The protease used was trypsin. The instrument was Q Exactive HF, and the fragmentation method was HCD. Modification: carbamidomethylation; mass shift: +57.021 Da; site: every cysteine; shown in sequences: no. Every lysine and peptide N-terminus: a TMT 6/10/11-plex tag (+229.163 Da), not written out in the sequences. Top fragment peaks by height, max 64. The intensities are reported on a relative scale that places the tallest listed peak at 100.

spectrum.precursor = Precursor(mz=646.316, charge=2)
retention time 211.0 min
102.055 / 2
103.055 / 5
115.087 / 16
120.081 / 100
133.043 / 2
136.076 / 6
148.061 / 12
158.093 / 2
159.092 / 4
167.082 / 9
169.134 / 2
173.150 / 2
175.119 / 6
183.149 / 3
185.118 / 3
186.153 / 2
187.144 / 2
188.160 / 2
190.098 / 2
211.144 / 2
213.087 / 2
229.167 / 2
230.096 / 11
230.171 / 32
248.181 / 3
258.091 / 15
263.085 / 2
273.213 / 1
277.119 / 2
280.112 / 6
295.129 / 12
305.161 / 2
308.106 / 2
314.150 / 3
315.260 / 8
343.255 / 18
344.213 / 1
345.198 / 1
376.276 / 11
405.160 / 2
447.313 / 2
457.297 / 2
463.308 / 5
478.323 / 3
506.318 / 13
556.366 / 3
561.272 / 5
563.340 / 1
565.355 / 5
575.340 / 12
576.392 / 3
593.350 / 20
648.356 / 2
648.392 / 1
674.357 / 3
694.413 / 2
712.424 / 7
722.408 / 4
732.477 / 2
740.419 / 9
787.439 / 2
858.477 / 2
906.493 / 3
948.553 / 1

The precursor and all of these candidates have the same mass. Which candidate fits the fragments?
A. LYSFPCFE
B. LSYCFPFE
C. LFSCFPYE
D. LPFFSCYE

A, LYSFPCFE.

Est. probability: 99%
Identified fragments:
- Imm-F, 120.081
- cleaved tag, 230.171
- b3, 593.350
- b1, 343.255
- PC internal, 258.091
- b2, 506.318
- b3-H2O, 575.340
- y1, 148.061
- y2, 295.129
- PC-CO internal, 230.096
- b4, 740.419
- a1, 315.260
- a4, 712.424
- Imm-Y, 136.076
- CF-CO internal, 280.112
- a3, 565.355
- b4-H2O, 722.408
- a2, 478.323
- Imm-E, 102.055
- FPC internal, 405.160
- Imm-C(cam), 133.043
- CF internal, 308.106
- y2-H2O, 277.119